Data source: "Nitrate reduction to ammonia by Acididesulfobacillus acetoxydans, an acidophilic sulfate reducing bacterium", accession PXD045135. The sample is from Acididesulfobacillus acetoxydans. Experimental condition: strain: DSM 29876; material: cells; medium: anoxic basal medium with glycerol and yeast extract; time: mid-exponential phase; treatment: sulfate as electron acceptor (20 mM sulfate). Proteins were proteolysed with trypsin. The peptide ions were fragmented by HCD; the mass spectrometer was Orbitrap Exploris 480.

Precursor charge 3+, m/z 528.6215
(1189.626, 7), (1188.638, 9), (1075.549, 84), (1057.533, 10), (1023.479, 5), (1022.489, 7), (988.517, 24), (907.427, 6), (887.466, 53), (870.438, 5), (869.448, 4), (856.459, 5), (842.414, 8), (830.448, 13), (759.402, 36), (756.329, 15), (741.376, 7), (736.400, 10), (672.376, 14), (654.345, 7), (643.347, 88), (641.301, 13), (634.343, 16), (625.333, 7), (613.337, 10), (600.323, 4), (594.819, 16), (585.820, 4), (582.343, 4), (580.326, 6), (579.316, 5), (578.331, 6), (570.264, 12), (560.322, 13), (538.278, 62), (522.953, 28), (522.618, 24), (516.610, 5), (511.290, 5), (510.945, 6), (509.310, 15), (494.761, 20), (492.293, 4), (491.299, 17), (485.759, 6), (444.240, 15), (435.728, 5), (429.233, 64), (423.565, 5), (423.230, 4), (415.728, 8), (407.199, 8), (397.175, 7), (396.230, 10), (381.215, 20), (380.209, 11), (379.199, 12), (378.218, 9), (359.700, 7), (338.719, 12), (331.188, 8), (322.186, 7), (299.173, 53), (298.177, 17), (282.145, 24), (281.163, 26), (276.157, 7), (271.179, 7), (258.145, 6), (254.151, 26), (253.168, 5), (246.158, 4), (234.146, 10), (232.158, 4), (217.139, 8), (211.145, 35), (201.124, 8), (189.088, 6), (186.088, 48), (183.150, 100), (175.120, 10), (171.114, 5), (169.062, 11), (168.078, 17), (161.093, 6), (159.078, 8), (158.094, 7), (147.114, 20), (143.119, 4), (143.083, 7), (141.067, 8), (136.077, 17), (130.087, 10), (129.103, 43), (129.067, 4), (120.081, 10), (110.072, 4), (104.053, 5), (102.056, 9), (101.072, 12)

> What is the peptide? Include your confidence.
QGIPISTGASYKFSK
Confidence in the match: firm, 99%

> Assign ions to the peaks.
* 147.114 = y1
* 234.146 = y2
* 381.215 = y3
* 672.376 = y5
* 759.402 = y6
* 380.209 = y6++
* 830.448 = y7
* 415.728 = y7++
* 887.466 = y8
* 444.240 = y8++
* 988.517 = y9
* 494.761 = y9++
* 538.278 = y10++
* 1188.638 = y11
* 594.819 = y11++
* 643.347 = y12++
* 429.233 = y12+++
* 186.088 = b2
* 299.173 = b3
* 396.230 = b4
* 509.310 = b5
* 1075.549 = b11
* 129.103 = y1-H2O
* 130.087 = y1-NH3
* 246.158 = y4-H2O++
* 869.448 = y8-H2O
* 870.438 = y8-NH3
* 435.728 = y8-NH3++
* 485.759 = y9-H2O++
* 585.820 = y11-H2O++
* 634.343 = y12-H2O++
* 168.078 = b2-H2O
* 169.062 = b2-NH3
* 281.163 = b3-H2O
* 282.145 = b3-NH3
* 378.218 = b4-H2O
* 379.199 = b4-NH3
* 491.299 = b5-H2O
* 578.331 = b6-H2O
* 579.316 = b6-NH3
* 736.400 = b8-H2O
* 1057.533 = b11-H2O
* 101.072 = a1
* 158.094 = a2
* 271.179 = a3
* 522.618 = precursor-H2O+++
* 522.953 = precursor-NH3+++
* 129.067 = internal GA
* 141.067 = internal TG-H2O
* 143.119 = internal GI-CO
* 159.078 = internal TG
* 161.093 = internal ST-CO
* 171.114 = internal GI
* 183.150 = internal IP-CO
* 189.088 = internal ST
* 201.124 = internal IS
* 211.145 = internal IP
* 298.177 = internal PIS
* 120.081 = immonium F
* 136.077 = immonium Y